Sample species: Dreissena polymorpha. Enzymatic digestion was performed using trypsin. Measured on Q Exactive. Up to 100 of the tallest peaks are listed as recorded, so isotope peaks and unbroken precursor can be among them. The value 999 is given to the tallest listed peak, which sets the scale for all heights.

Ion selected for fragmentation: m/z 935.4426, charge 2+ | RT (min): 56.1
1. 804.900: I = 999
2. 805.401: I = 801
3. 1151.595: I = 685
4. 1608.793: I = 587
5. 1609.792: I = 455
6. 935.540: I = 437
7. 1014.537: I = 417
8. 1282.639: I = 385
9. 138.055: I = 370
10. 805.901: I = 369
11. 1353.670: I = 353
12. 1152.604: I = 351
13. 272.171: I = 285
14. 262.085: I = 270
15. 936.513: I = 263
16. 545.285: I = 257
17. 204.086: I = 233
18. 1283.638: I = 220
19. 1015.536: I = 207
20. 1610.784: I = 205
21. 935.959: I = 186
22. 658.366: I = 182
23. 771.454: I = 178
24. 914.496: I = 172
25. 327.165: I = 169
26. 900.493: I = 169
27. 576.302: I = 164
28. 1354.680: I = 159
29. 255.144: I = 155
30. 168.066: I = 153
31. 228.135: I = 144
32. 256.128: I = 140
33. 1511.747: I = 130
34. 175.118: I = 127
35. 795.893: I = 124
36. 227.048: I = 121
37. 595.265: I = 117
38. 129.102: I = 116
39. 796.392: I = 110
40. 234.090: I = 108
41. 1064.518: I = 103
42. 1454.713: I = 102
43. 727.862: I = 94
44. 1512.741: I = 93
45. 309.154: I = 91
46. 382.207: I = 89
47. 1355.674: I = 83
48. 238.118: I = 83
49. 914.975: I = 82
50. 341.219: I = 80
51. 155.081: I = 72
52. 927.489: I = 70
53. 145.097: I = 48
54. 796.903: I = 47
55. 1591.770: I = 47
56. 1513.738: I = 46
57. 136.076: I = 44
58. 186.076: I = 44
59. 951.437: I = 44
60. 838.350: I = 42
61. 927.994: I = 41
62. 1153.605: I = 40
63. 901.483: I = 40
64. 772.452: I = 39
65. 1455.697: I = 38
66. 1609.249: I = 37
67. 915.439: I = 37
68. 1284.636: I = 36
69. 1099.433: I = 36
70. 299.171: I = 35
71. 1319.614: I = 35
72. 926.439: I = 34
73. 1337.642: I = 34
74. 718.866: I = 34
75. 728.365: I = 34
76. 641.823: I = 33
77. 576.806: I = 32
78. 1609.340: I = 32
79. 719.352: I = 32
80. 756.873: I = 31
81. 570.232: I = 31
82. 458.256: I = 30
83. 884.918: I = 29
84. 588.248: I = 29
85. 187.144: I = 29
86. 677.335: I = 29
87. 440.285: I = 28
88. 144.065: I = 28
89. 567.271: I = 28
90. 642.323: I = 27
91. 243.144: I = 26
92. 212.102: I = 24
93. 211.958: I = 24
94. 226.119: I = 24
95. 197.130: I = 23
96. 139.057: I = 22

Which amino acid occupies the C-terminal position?
Arginine, R.

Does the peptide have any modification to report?
Yes. To be listed: carbamidomethylation on C2.

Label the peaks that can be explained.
[(175.118, "y1 +R"), (272.171, "y2 +P"), (458.256, "y3 +W"), (545.285, "y4 +S"), (658.366, "y5 +I"), (771.454, "y6 +I"), (900.493, "y7 +E"), (1014.537, "y8 +N"), (1151.595, "y9 +H"), (576.302, "y9++"), (1282.639, "y10 +M"), (641.823, "y10++"), (1353.670, "y11 +A"), (677.335, "y11++"), (1454.713, "y12 +T"), (727.862, "y12++"), (1511.747, "y13 +G"), (1608.793, "y14 +P"), (804.900, "y14++"), (884.918, "y15++ +C[Carbamidomethyl]"), (262.085, "b2 +TC[Carbamidomethyl]"), (588.248, "b6"), (1099.433, "b10"), (255.144, "y2-NH3"), (718.866, "y12-H2O++"), (719.352, "y12-NH3++"), (1591.770, "y14-NH3"), (795.893, "y14-H2O++"), (570.232, "b6-H2O"), (234.090, "a2"), (926.439, "p-H2O++"), (155.081, "internal PG"), (238.118, "internal PGT-H2O"), (256.128, "internal PGT"), (327.165, "internal PGTA"), (595.265, "internal PGTAMH"), (576.806, "y9++ isotope"), (642.323, "y10++ isotope"), (728.365, "y12++ isotope"), (772.452, "y6 isotope"), (796.392, "y14-H2O++ isotope"), (805.401, "y14++ isotope"), (805.901, "y14++ 2nd isotope"), (1015.536, "y8 isotope"), (1152.604, "y9 isotope"), (1153.605, "y9 2nd isotope"), (1283.638, "y10 isotope"), (1284.636, "y10 2nd isotope"), (1354.680, "y11 isotope"), (1355.674, "y11 2nd isotope"), (1512.741, "y13 isotope"), (1513.738, "y13 2nd isotope"), (1609.792, "y14 isotope"), (1610.784, "y14 2nd isotope")]

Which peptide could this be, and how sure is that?
  TC[Carbamidomethyl]PGTAMHNEIISWPR (confidence 0.99)

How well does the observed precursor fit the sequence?
The calculated m/z equals 935.4404; accordingly, the error equals +2.4 ppm.

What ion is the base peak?
Assignment for m/z 804.900: y14++, i.e. the last 14 residues (PGTAMHNEIISWPR), charge 2+.

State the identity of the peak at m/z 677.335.
At m/z 677.335 the ion is y11++, which denotes the last 11 residues (AMHNEIISWPR), charge 2+.